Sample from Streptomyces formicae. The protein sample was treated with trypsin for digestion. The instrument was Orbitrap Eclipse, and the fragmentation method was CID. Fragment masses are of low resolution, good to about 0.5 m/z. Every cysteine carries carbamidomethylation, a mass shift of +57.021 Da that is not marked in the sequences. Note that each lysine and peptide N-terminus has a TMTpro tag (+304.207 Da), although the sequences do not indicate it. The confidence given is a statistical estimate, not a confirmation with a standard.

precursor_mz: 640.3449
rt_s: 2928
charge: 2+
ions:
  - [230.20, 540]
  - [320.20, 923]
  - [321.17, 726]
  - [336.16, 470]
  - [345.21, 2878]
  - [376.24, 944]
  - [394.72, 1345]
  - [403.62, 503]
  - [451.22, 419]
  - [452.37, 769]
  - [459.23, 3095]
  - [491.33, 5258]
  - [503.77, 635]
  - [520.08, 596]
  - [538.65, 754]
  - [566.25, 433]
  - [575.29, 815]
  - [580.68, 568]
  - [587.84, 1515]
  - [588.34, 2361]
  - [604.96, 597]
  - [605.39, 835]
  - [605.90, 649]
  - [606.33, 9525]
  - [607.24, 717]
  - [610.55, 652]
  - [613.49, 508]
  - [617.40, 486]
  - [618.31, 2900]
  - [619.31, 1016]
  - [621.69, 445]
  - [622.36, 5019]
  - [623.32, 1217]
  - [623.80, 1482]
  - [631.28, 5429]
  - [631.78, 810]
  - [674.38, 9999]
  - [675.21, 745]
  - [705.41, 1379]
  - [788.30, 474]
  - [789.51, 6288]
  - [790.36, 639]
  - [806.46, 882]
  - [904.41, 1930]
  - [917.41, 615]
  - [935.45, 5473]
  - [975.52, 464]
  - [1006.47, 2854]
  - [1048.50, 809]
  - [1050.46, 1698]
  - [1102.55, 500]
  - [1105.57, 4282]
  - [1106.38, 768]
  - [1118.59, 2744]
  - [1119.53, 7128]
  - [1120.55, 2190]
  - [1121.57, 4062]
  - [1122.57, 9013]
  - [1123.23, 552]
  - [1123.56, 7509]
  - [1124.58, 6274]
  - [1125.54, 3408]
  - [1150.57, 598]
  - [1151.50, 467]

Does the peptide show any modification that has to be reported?
Nope.

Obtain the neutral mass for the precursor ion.
Using (m/z − 1.00728) × 2, the mass is 1278.675 Da.

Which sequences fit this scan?
ADDVTEAVR
Certainty: very high

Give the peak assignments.
345.21 -> y3, 575.29 -> y5, 674.38 -> y6, 789.51 -> y7, 904.41 -> y8, 376.24 -> b1, 491.33 -> b2, 606.33 -> b3, 705.41 -> b4, 806.46 -> b5, 935.45 -> b6, 1006.47 -> b7, 1105.57 -> b8, 588.34 -> b3-H2O, 917.41 -> b6-H2O, 631.28 -> prec-H2O 2+, 607.24 -> b3 iso1, 675.21 -> y6 iso1, 790.36 -> y7 iso1, 1106.38 -> b8 iso1

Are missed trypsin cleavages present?
Zero.

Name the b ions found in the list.
b1, b2, b3, b4, b5, b6, b7 and b8.